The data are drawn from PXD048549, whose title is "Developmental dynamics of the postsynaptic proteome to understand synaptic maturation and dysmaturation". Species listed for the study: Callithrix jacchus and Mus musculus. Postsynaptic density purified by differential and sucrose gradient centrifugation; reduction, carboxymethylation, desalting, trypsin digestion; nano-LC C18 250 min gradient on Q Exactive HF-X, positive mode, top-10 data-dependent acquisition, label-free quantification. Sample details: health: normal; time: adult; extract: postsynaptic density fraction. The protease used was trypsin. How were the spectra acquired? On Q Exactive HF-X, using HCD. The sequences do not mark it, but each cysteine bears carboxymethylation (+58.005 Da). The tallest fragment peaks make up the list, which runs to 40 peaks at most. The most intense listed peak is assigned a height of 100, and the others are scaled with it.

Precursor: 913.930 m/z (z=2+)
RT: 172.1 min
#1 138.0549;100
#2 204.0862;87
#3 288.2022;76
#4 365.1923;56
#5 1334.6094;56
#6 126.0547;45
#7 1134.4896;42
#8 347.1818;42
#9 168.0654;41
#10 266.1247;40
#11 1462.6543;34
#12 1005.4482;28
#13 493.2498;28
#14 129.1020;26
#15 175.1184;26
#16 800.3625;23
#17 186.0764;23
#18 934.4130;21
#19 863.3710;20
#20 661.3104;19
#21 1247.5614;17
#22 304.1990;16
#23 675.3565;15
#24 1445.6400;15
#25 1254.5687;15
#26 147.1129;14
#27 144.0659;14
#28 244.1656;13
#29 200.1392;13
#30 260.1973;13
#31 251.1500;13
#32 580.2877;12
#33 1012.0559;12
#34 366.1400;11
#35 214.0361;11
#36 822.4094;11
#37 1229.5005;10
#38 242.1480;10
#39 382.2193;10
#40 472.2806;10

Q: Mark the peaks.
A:
m/z 175.1184: y(1)
m/z 288.2022: y(2)
m/z 661.3104: y(5)
m/z 863.3710: y(7)
m/z 934.4130: y(8)
m/z 1005.4482: y(9)
m/z 1134.4896: y(10)
m/z 1247.5614: y(11)
m/z 1334.6094: y(12)
m/z 1462.6543: y(13)
m/z 800.3625: y(14)^2
m/z 365.1923: b(3)
m/z 493.2498: b(4)
m/z 580.2877: b(5)
m/z 822.4094: b(7)
m/z 1445.6400: y(13)-NH3
m/z 347.1818: b(3)-H2O
m/z 675.3565: b(6)-H2O
m/z 200.1392: a(2)
m/z 251.1500: internal-LH
m/z 266.1247: internal-HQ

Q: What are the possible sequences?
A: NLHQSIEAASDEEDLR [0.99]